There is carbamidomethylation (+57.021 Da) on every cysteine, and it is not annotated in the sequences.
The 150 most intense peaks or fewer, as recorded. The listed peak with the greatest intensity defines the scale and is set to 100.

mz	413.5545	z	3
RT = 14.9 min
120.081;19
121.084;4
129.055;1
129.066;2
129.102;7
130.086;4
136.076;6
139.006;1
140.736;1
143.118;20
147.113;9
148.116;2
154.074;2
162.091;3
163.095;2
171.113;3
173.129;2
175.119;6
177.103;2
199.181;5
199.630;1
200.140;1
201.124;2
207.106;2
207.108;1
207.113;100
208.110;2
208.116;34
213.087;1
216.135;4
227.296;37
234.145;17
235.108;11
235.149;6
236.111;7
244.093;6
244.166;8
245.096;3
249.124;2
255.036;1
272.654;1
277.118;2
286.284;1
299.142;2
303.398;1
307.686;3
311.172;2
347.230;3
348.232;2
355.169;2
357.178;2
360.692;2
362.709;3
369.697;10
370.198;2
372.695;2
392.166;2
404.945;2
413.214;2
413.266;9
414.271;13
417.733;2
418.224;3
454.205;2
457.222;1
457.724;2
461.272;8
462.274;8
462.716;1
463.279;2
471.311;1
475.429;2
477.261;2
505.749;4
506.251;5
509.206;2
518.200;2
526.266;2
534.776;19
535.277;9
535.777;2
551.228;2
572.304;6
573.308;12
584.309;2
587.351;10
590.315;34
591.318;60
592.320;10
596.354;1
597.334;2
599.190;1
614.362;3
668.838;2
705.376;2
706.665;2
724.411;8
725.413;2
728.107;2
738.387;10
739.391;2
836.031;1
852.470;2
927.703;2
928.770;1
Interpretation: AVDTQHGEILR, probability 99%
Molecular formula: C52H87N17O18 | Explained intensity: 14% | Bonds covered: 8 of 10 | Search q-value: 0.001 | Organism: Homo sapiens | Measured neutral mass: 1237.642 Da | Order not shown by the fragments: E8-L10
Annotated peaks:
* 143.118 = a2
* 171.113 = b2
* 175.119 = y1
* 355.169 = b7(2+)
* 362.709 = y6(2+)
* 417.733 = y7-H2O(2+)
* 418.224 = y7-NH3(2+)
* 477.261 = y8(2+)
* 526.266 = y9-NH3(2+)
* 534.776 = y9(2+)
* 535.277 = y9(2+)+i
* 535.777 = y9(2+)+2i
* 584.309 = y10(2+)
* 587.351 = y5
* 724.411 = y6
* 725.413 = y6+i
* 852.470 = y7

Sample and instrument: Biological source: Homo sapiens. The protease used was trypsin. The instrument in this experiment was Orbitrap Exploris 480; ions were fragmented by HCD.